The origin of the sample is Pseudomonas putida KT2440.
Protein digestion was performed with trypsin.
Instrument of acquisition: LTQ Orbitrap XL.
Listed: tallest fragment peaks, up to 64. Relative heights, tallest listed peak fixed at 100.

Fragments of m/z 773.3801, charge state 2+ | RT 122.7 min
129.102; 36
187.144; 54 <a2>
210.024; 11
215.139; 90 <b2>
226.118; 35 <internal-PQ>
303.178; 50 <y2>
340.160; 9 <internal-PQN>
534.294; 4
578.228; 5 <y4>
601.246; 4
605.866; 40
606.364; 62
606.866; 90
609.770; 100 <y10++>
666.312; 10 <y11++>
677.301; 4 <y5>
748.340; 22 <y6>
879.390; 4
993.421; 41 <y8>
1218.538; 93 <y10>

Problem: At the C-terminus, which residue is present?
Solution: R, that is, arginine.

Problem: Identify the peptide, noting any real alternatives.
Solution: TLLPQNMAVC[Carbamidomethyl]DQR [99%]

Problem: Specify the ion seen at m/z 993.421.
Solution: At m/z 993.421: y8, corresponding to the last 8 residues (NMAVCDQR), charge 1+.

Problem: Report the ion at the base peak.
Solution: The signal at m/z 609.770 corresponds to y10++, namely the last 10 residues (PQNMAVCDQR), charge 2+.

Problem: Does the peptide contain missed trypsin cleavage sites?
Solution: There are none.